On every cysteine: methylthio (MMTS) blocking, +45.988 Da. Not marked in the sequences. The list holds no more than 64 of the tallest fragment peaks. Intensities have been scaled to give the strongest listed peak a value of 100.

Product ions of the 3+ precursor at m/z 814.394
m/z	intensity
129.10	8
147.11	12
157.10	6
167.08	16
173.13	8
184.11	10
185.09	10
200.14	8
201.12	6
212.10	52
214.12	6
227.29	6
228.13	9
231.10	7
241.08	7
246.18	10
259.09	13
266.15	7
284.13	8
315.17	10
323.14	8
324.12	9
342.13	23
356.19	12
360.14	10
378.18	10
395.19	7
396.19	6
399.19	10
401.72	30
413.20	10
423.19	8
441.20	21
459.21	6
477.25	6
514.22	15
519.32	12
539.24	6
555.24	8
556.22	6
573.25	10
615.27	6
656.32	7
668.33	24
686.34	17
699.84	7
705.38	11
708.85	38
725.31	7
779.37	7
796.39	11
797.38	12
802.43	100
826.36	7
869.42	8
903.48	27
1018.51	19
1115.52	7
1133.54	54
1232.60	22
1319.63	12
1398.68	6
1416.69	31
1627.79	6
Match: EETVNLQPNPSVDDTPGESSVVK (99%)
Share of listed intensity explained: 88%
Cleavages seen: 18 of 22
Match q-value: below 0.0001
Precursor neutral mass: 2440.160 Da
Order not shown by the fragments: P8-N9, G17-E18
Interpreted peaks: 147.11 [y1+]; 246.18 [y2+]; 173.13 [y3++]; 519.32 [y5+]; 705.38 [y7+]; 802.43 [y8+]; 401.72 [y8++]; 903.48 [y9+]; 1018.51 [y10+]; 1133.54 [y11+]; 1232.60 [y12+]; 1319.63 [y13+]; 1416.69 [y14+]; 708.85 [y14++]; 1627.79 [y16+]; 259.09 [b2+]; 360.14 [b3+]; 459.21 [b4+]; 573.25 [b5+]; 686.34 [b6+]; 129.10 [y1-H2O+]; 1115.52 [y11-H2O+]; 1398.68 [y14-H2O+]; 699.84 [y14-H2O++]; 869.42 [y17-H2O++]; 241.08 [b2-H2O+]; 342.13 [b3-H2O+]; 441.20 [b4-H2O+]; 555.24 [b5-H2O+]; 556.22 [b5-NH3+]; 668.33 [b6-H2O+]; 796.39 [b7-H2O+]; 797.38 [b7-NH3+]; 231.10 [a2+]; 157.10 [int(PS-CO)]; 167.08 [int(PS-H2O)]; 184.11 [int(PN-CO)]; 185.09 [int(PS)]; 200.14 [int(NL-CO)]; 201.12 [int(TV)]; 212.10 [int(PN)]; 214.12 [int(VN)]; 228.13 [int(NL)]; 284.13 [int(PGE)]; 315.17 [int(TVN)]; 356.19 [int(NLQ)]; 396.19 [int(PNPS)]; 399.19 [int(PSVD)]; 514.22 [int(PSVDD)]; 615.27 [int(PSVDDT)]

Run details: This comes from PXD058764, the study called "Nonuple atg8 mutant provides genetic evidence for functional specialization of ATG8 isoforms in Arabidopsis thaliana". Sample species: Arabidopsis thaliana. Experimental condition: strain: Col-0; material: seedlings, 7-day-old; extract: streptavidin pull-down of biotinylated proteins, on-bead trypsin digest. Digestion enzyme: trypsin. How were the spectra acquired? On Orbitrap Exploris 480, using HCD.